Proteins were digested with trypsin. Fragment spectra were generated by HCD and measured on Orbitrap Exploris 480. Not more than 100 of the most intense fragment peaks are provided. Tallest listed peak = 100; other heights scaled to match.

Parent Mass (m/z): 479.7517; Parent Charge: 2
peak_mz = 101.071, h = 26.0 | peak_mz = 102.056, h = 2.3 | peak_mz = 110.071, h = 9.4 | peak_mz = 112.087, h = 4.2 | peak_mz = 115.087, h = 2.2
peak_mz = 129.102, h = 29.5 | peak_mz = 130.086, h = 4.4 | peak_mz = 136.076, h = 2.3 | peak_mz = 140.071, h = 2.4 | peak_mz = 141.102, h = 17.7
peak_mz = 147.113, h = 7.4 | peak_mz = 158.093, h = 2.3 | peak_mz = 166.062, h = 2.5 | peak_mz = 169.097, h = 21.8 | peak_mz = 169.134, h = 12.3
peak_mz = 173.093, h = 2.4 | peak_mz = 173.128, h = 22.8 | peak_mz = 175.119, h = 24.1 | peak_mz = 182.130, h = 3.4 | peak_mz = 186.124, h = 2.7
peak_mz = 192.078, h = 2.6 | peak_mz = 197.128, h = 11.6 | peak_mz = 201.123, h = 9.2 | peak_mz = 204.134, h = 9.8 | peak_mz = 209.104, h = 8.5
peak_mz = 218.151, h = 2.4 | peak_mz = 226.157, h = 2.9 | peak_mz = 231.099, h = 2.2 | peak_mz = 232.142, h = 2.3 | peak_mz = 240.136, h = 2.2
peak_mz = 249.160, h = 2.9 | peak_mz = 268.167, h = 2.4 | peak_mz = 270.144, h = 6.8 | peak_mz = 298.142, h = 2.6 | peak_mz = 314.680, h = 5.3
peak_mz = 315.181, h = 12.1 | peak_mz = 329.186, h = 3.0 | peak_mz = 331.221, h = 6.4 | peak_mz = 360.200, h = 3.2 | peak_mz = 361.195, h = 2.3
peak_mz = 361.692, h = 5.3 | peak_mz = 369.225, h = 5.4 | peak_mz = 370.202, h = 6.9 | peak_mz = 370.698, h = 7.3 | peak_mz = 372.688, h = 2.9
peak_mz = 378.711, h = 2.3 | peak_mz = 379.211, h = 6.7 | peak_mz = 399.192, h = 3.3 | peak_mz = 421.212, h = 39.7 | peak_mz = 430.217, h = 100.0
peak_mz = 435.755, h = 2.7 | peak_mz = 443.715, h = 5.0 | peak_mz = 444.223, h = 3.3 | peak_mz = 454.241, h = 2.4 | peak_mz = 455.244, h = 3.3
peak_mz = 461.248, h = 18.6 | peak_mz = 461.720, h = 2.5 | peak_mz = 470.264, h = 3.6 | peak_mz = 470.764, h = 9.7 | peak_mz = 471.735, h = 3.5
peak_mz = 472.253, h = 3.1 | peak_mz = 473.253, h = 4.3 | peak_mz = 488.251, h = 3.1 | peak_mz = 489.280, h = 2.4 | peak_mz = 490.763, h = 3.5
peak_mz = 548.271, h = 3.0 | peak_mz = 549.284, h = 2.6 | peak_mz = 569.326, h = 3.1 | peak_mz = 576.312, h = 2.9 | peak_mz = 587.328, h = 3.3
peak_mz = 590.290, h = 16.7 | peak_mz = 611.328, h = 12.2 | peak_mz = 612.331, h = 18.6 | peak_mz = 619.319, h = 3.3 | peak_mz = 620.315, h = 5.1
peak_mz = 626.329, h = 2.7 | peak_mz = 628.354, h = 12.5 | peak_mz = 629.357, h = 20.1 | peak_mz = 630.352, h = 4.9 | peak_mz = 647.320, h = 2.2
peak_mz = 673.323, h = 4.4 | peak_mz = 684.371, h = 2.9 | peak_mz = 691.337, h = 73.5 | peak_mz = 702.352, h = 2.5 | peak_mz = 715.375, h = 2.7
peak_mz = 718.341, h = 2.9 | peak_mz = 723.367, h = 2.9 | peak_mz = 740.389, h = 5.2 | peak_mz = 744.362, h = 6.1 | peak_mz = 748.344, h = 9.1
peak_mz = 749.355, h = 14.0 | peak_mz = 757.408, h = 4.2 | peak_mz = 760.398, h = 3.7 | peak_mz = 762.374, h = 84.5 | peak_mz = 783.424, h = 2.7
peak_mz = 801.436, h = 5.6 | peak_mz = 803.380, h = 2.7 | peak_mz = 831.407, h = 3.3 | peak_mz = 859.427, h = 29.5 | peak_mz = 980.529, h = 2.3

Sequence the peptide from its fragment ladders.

From precursor m/z 479.7517 and charge 2+, the neutral mass comes to 957.489 Da.

The y series goes from the C-terminus, and its starting value is water plus a proton (19.018):
y1 175.119: +156.101 = R
y2 232.142: +57.023 = G
y3 360.200: +128.058 = Q
y4 461.248: +101.048 = T
y5 590.290: +129.042 = E
y6 691.337: +101.047 = T
y7 762.374: +71.037 = A
y8 859.427: +97.053 = P
From the final y ion to the whole peptide (MH+): 99.07 = V

b ladder from the N-terminus, baseline proton = 1.007:
b2 197.128: +196.121 = a mass that would fit P + V
b3 268.167: +71.039 = A

The matched sequence, VPATETQGR, has a theoretical mass of 957.488 Da.

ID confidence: 99%
Marked peaks: 430.217 -> y8++ | 762.374 -> y7 | 691.337 -> y6 | 421.212 -> y8-H2O++ | 859.427 -> y8 | 101.071 -> imm(Q) | 175.119 -> y1 | 169.097 -> internal-PA | 461.248 -> y4 | 141.102 -> internal-PA-CO | 590.290 -> y5 | 169.134 -> a2 | 197.128 -> b2 | 270.144 -> internal-PAT | 744.362 -> y7-H2O | 673.323 -> y6-H2O | 112.087 -> imm(R-NH3) | 444.223 -> y4-NH3 | 360.200 -> y3 | 372.688 -> y7-H2O++ | 173.093 -> internal-AT | 268.167 -> b3 | 102.056 -> imm(E) | 232.142 -> y2 | 158.093 -> y1-NH3 | 231.099 -> internal-TE